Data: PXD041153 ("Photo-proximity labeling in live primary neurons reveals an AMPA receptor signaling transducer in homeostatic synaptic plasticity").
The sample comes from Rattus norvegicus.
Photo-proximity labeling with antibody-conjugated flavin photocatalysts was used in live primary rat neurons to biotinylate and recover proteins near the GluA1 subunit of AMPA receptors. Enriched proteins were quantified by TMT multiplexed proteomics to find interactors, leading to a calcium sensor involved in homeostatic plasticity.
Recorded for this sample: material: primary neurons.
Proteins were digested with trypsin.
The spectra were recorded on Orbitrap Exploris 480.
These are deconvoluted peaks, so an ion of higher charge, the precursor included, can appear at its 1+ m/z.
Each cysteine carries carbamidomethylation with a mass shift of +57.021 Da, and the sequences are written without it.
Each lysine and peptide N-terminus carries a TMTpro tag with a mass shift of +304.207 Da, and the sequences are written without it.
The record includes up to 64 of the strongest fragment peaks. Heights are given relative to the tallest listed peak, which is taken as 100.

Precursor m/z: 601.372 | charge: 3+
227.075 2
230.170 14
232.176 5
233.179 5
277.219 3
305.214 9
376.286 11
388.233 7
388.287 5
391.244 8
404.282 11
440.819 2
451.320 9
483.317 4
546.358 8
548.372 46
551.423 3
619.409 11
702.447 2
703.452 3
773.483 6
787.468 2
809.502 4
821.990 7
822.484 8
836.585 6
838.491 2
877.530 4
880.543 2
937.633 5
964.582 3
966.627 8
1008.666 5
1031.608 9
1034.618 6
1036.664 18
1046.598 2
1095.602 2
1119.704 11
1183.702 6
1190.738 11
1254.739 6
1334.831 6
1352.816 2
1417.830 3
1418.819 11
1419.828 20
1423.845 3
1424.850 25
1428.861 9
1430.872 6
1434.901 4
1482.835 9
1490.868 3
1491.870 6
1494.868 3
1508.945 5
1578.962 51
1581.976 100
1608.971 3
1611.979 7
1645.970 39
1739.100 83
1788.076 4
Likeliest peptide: VKEAM[Oxidation]APK (99%)
Modifications: oxidation on M5; Share of listed intensity explained: 26%; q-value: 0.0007; Protein: Beta-casein (CSN2, P02666); Residues: 113-120; Precursor neutral mass: 1801.094 Da; Residues whose order the peaks leave open: none
Assigned peaks:
451.320,y1
548.372,y2
619.409,y3
404.282,b1
836.585,b2
483.317,b3++
1036.664,b4
1183.702,b5
1254.739,b6
702.447,y4-CH4SO
773.483,y5-CH4SO
1334.831,y7-CH4SO
1119.704,b5-CH4SO
1190.738,b6-CH4SO
376.286,a1
937.633,a3
1008.666,a4
305.214,intact tag